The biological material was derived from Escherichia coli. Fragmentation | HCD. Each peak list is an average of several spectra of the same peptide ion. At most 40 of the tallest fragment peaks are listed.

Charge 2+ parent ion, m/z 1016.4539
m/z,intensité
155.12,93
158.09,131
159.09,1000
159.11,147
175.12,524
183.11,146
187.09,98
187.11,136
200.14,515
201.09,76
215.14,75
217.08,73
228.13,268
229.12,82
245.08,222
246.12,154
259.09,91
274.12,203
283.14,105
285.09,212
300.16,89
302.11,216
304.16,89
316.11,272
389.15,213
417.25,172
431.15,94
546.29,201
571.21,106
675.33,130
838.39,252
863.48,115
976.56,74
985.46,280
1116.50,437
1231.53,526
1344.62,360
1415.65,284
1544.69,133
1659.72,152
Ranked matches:
1) VSWDEALDMFYEELER (very high)
PTMs: none | Chemical formula: C91H130N20O31S | Monoisotopic mass: 2030.8932 Da | Stretches of unproven order: V1-S2
Ion assignments:
immonium W	159.09
y9	1231.53
y1	175.12
y8	1116.50
y10	1344.62
y11	1415.65
y7	985.46
int(DEA)	316.11
y6	838.39
int(DE)	245.08
int(WD)	302.11
int(SWD)	389.15
int(SW)	274.12
y4	546.29
y3	417.25
int(SW-CO)	246.12
y13	1659.72
a2	159.11
b2	187.11
y12	1544.69
y1-NH3	158.09
y5	675.33
int(WDE)	431.15
int(EE)	259.09
y2	304.16
int(ALD)	300.16
int(LD)	229.12
int(EA)	201.09
int(DE-CO)	217.08